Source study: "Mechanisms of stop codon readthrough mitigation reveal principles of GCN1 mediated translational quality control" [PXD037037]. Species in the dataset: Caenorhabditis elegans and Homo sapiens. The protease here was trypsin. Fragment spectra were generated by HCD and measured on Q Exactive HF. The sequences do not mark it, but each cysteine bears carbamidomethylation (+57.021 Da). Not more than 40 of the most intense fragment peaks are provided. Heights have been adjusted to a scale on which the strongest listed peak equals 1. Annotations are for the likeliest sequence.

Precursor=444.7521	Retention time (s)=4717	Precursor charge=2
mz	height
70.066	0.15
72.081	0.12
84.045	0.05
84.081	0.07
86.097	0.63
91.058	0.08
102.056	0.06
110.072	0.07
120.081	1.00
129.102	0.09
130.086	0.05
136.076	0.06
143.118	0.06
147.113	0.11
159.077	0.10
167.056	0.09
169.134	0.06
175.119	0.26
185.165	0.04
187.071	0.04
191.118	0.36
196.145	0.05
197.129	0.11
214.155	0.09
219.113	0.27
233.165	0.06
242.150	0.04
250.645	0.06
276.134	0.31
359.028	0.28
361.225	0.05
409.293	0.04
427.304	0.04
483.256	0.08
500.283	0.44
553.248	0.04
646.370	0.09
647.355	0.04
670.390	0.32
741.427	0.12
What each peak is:
y1 +R	175.12
y4 +PVE	500.28
y4^2	250.65
y6 +GL	670.39
y7 +A	741.43
b2 +FA	219.11
b3 +G	276.13
y4-NH3	483.26
a2	191.12
internal PV-CO	169.13
internal PV	197.13
internal AGL	242.15
immonium P	70.07
immonium V	72.08
immonium E-H2O	84.05
immonium L/I	86.10
immonium E	102.06
immonium F	120.08
ID: FAGLPVER
Reliability: high
Competing matches: none
Modifications: none
Molecular formula: C41H65N11O11
Calculated mass: 887.4865 Da
Precursor error: +3.5 ppm
Explained intensity: 73%
Backbone bonds with an ion: 5 of 7
Protein match: Nuclear RNA export factor 1 (nxf-1, Q9XVS7)
Position in protein: 291-298
Residues the ladder does not order: P5-E7